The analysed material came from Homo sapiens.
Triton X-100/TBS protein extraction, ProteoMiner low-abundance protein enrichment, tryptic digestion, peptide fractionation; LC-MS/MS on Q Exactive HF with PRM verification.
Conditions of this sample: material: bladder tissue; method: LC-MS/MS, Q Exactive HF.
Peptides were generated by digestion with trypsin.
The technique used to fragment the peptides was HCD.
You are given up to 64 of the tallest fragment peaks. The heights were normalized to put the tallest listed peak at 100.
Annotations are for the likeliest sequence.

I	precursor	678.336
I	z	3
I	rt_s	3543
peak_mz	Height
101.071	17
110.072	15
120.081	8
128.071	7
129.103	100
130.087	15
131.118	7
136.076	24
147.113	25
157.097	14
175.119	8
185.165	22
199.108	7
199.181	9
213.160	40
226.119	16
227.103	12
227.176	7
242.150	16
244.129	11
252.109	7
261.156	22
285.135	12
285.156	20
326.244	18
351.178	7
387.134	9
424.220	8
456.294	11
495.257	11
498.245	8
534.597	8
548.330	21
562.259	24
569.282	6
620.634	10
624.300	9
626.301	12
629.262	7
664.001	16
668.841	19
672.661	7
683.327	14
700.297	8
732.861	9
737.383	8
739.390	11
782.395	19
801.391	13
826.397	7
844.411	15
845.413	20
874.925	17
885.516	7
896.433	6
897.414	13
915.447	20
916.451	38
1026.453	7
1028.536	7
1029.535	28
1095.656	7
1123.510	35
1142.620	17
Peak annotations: y1 +K 147.113; y2 +N 261.156; y3 +Y 424.220; y4 +A 495.257; y5 +E 624.300; y6 +L 737.383; y7 +C(cam) 897.414; y8 +E 1026.453; y9 +P 1123.510; y9++ 562.259; y10++ +K 626.301; y12++ +NV 732.861; y13++ +H 801.391; y13+++ 534.597; y14++ +F 874.925; b1 +(carb)-L 157.097; b2 +Q 285.156; b4 +FH 569.282; b5 +N 683.327; b6 +V 782.395; y1-NH3 130.087; y2-NH3 244.129; a1 129.103; precursor-NH3+++ 672.661; internal PE-CO 199.108; internal PE 227.103; internal HN 252.109; internal FH 285.135; internal HNV 351.178; internal PEC(cam) 387.134; internal FHNV 498.245; internal PEC(cam)LE 629.262; internal PEC(cam)LEA 700.297; imm. Q 101.071; imm. H 110.072; imm. F 120.081; imm. Y 136.076
ID: (carb)-LQFHNVKPEC(cam)LEAYNK
Match confidence: confident
Bond coverage: 15 of 15
Protein match: Protein NipSnap homolog 2 (NIPSNAP2, O75323)
Protein positions: 76-91